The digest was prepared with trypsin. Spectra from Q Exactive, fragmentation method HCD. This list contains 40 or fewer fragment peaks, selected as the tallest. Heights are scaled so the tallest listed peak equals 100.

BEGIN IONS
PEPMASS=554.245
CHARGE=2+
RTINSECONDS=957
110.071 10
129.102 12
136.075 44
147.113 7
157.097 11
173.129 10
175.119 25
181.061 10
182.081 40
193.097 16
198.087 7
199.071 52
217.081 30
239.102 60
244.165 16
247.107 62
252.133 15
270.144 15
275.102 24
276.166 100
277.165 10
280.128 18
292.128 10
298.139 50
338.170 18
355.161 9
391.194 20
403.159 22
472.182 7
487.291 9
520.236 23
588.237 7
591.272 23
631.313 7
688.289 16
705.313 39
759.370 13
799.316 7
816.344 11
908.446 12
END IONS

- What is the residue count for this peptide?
  Its length is 9 residues.

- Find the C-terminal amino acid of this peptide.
  Arginine (R).

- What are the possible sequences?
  {"(pyro)-QYQNAEDTR": "probable, 90%"}

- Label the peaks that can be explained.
  * 276.166 = y2
* 247.107 = a2
* 199.071 = internal DT-H2O
* 136.075 = immonium Y
* 705.313 = y6
* 217.081 = internal DT
* 175.119 = y1
* 275.102 = b2
* 591.272 = y5
* 520.236 = y4
* 403.159 = b3
* 391.194 = y3
* 688.289 = y6-NH3
* 816.344 = y7-NH3
* 292.128 = internal YQ
* 588.237 = b5

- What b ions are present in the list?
  b2, b3 and b5.

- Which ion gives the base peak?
  At m/z 276.166: y2, corresponding to the last 2 residues (TR), charge 1+.